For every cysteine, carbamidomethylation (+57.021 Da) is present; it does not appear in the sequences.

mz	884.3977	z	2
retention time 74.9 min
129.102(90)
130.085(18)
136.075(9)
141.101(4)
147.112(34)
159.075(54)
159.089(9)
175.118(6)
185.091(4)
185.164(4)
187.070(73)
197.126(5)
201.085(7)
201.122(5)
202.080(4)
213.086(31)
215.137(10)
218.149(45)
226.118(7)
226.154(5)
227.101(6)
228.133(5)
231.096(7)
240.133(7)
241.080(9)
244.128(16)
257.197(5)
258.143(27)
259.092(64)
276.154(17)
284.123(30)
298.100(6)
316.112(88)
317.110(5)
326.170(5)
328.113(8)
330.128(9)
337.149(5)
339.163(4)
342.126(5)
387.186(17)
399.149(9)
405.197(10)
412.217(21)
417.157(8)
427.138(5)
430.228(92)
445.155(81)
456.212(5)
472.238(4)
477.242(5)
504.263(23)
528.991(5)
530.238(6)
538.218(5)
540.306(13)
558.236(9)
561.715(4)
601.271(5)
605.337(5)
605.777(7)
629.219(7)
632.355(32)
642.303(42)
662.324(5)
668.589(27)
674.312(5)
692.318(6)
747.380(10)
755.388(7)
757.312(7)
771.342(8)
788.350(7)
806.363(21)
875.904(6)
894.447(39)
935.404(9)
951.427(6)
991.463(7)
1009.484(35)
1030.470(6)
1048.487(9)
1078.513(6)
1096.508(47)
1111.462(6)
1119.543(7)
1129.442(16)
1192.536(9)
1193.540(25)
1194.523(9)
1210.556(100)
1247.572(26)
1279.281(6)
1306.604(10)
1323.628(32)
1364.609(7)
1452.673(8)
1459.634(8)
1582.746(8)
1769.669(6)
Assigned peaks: 129.102 (y1-H2O) | 130.085 (y1-NH3) | 147.112 (y1) | 159.075 (a2) | 187.070 (b2) | 201.085 (internal AE) | 202.080 (internal NS) | 228.133 (internal IN) | 231.096 (internal EE-CO) | 241.080 (internal EE-H2O) | 244.128 (internal DK) | 258.143 (y2-H2O) | 259.092 (internal EE) | 276.154 (y2) | 298.100 (b3-H2O) | 316.112 (b3) | 330.128 (internal AEE) | 387.186 (y3-H2O) | 405.197 (y3) | 417.157 (a4) | 427.138 (b4-H2O) | 445.155 (b4) | 472.238 (internal DKVE) | 504.263 (y4) | 558.236 (b5) | 605.777 (y10 2+) | 632.355 (y5) | 662.324 (y11 2+) | 747.380 (y6) | 894.447 (y7) | 991.463 (y8-H2O) | 1009.484 (y8) | 1078.513 (y9-H2O) | 1096.508 (y9) | 1192.536 (y10-H2O) | 1193.540 (y10-NH3) | 1210.556 (y10) | 1306.604 (y11-NH3) | 1323.628 (y11) | 1452.673 (y12)
Best candidate: DAEEINSDFDKVEEK
P(correct): 99%
Mods: none
Calculated mass: 1766.7847 Da
Precursor error: -2.2 ppm
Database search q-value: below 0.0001
Stretches of unproven order: D1-A2

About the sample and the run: The sample analysed here came from Mytilus edulis. Experimental condition: material: digestive gland mitochondria; extract: phosphoprotein enrichment; treatment: hypoxia-reoxygenation (10 min anoxia, 15 min reoxygenation). Digested with trypsin. Analysis was carried out on Q Exactive.